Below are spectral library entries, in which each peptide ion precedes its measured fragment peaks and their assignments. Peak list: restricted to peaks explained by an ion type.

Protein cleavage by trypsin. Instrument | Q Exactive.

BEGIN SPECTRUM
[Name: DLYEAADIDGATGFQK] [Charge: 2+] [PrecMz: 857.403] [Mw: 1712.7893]
     peak_mz         Int.   Annotation
======================================
     120.081           11   immonium F
     129.103            5       y1-H2O
     136.076          100   immonium Y
     147.113            4           y1
     201.123           42           a2
     229.118           35           b2
     258.145           10       y2-NH3
     265.118           14    int YE-CO
     275.172            7           y2
     293.113           31       int YE
     364.150           10      int YEA
     392.181            9           b3
     422.239            5           y3
     479.262            9           y4
     580.306           11           y5
     708.364           17           y7
     823.386            7           y8
     936.474            7           y9
    1051.499           13          y10
    1122.538            8          y11
END SPECTRUM
P(correct): 0.99

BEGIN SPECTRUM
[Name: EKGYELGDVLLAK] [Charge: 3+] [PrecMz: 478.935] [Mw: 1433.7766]
     peak_mz         Int.   Annotation
======================================
     102.056           26           a1
     129.103          100       y1-H2O
     130.087           20       y1-NH3
     136.076           49   immonium Y
     147.113           40           y1
     218.151           47           y2
     240.135           26       b2-H2O
     258.145           10           b2
     272.125           36      int GDV
     297.156           10       b3-H2O
     328.187            9      int DVL
     331.235           28           y3
     385.209           22     int LGDV
     444.319           28           y4
     460.220           16       b4-H2O
     543.386           11           y5
     715.439           27           y7
END SPECTRUM
P(correct): 0.99

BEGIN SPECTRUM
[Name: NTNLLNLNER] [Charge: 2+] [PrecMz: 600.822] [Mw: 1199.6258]
     peak_mz         Int.   Annotation
======================================
     102.055           11   immonium E
     175.119           34           y1
     188.103           28           a2
     198.088           14       b2-H2O
     199.072           17       b2-NH3
     200.140           20    int NL-CO
     216.098           75           b2
     228.134           15       int NL
     304.161           17           y2
     330.141            8           b3
     401.177           11       y3-NH3
     418.206           14           y3
     443.222            9           b4
     531.288           18           y4
     628.309           17       y5-NH3
     645.333           86           y5
     758.415          100           y6
     871.500           42           y7
     985.542           63           y8
END SPECTRUM
P(correct): 0.99